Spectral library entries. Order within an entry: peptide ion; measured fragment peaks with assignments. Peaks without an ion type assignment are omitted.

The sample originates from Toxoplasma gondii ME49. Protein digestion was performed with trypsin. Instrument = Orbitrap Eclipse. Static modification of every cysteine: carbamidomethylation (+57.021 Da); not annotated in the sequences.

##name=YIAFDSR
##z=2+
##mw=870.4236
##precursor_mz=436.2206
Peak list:
  86.096|65 = Imm-L/I
  112.087|5 = Imm-R-NH3
  120.080|17 = Imm-F
  136.075|100 = Imm-Y
  158.092|8 = y1-NH3
  175.119|27 = y1
  191.118|4 = int AF-CO
  219.113|5 = int AF
  245.126|7 = y2-NH3
  249.159|56 = a2
  262.151|63 = y2
  277.153|6 = b2
  377.178|5 = y3
  524.246|8 = y4
  578.260|4 = y5-NH3
  595.283|78 = y5
  708.368|14 = y6
Conf.: confident, 99%

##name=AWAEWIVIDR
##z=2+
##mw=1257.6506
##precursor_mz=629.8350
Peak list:
  159.091|10 = Imm-W
  175.119|19 = y1
  201.087|4 = int AE
  230.129|28 = a2
  258.124|37 = b2
  290.147|4 = y2
  329.162|10 = b3
  387.168|9 = int WAE
  403.230|7 = y3
  458.205|6 = b4
  502.299|25 = y4
  615.384|28 = y5
  801.463|48 = y6
  912.493|5 = y7-H2O
  930.506|45 = y7
  1001.542|100 = y8
Conf.: confident, 99%

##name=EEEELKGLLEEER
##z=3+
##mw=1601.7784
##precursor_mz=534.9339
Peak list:
  102.055|19 = a1
  143.118|13 = int GL-CO
  171.113|19 = int GL
  175.119|35 = y1
  231.097|20 = a2
  241.083|33 = b2-H2O
  259.093|33 = b2
  284.196|18 = int GLL
  304.163|33 = y2
  433.205|36 = y3
  487.271|31 = y8++
  499.166|14 = b4-H2O
  543.813|20 = y9++
  544.236|16 = y4-H2O
  562.248|100 = y4
  599.328|17 = y10-H2O++
  663.855|17 = y11-H2O++
  672.857|36 = y11++
  675.331|52 = y5
  788.413|17 = y6
  797.370|36 = b7-H2O
  845.439|70 = y7
  910.455|29 = b8-H2O
  973.525|13 = y8
Conf.: confident, 99%

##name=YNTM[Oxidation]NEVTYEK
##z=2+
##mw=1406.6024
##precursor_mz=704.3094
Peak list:
  129.102|11 = y1-H2O
  130.086|9 = y1-NH3
  136.075|100 = Imm-Y
  147.113|23 = y1
  250.120|7 = a2
  258.145|18 = y2-H2O
  261.087|17 = b2-NH3
  276.156|20 = y2
  278.114|38 = b2
  361.152|7 = b3-H2O
  379.163|10 = b3
  439.220|28 = y3
  540.268|50 = y4
  556.752|8 = y9-H2O++
  565.758|11 = y9++
  613.772|18 = y10-H2O++
  614.265|13 = y10-NH3++
  639.336|34 = y5
  695.311|10 = precursor-H2O++
  695.795|9 = precursor-NH3++
  768.378|21 = y6
  865.396|6 = y7-NH3
  882.423|61 = y7
  965.466|23 = y8-CH4SO
  1029.458|32 = y8
  1066.506|36 = y9-CH4SO
  1130.505|53 = y9
  1180.550|7 = y10-CH4SO
  1244.538|13 = y10
Conf.: confident, 99%

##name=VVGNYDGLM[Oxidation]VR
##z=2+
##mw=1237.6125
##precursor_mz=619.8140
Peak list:
  86.096|5 = Imm-L/I
  136.075|9 = Imm-Y
  171.149|82 = a2
  172.071|7 = int GN
  175.119|12 = y1
  199.144|22 = b2
  256.166|5 = b3
  421.223|6 = y3
  527.333|28 = y5-CH4SO
  591.329|40 = y5
  642.360|18 = y6-CH4SO
  706.358|34 = y6
  805.421|15 = y7-CH4SO
  869.418|28 = y7
  919.458|9 = y8-CH4SO
  976.487|81 = y9-CH4SO
  983.468|13 = y8
  1023.449|9 = y9-NH3
  1040.486|100 = y9
  1139.555|6 = y10
Conf.: confident, 99%

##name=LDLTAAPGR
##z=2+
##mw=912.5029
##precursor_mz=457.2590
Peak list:
  86.096|100 = Imm-L/I
  141.103|7 = int AP-CO
  158.092|10 = y1-NH3
  169.097|18 = int AP
  173.093|5 = int TA
  175.119|45 = y1
  201.123|13 = a2
  229.118|14 = b2
  312.165|13 = y3-NH3
  329.194|13 = y3
  400.232|11 = y4
  471.268|35 = y5
  572.317|33 = y6
  685.402|18 = y7
  800.429|13 = y8
Conf.: confident, 99%